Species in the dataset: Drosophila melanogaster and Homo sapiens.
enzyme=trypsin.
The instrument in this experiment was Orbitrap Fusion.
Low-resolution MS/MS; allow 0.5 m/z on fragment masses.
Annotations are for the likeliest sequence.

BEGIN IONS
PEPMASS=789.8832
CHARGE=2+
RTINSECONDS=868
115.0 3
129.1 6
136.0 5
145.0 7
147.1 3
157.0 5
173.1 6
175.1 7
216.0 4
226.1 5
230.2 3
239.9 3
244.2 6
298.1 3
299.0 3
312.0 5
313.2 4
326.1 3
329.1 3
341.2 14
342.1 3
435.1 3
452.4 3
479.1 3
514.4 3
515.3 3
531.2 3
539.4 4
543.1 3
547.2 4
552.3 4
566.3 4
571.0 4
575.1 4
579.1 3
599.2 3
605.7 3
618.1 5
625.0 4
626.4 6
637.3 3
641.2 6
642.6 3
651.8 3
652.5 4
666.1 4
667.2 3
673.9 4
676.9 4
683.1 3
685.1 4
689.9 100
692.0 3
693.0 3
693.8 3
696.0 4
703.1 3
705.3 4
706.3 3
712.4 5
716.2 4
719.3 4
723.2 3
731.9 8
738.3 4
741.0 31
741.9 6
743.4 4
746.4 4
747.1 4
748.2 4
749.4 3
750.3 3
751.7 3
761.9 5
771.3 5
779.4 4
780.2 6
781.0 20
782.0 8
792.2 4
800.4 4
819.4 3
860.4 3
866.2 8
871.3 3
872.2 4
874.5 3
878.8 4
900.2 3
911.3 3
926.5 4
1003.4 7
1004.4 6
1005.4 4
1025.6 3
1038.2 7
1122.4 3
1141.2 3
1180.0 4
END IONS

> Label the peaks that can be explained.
{"147.1": "y1 +K", "244.2": "y2 +P", "341.2": "y3 +P", "566.3": "y5 +PQ", "689.9": "y13²⁺", "298.1": "b3 +SLP", "173.1": "a2", "781.0": "p-H2O²⁺"}

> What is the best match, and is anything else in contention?
SLPPGEANSC[+57.0215]PQPPK (high)

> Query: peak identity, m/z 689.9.
m/z 689.9 represents y13²⁺, namely the last 13 residues (PPGEANSCPQPPK), charge 2+.

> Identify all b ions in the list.
b3.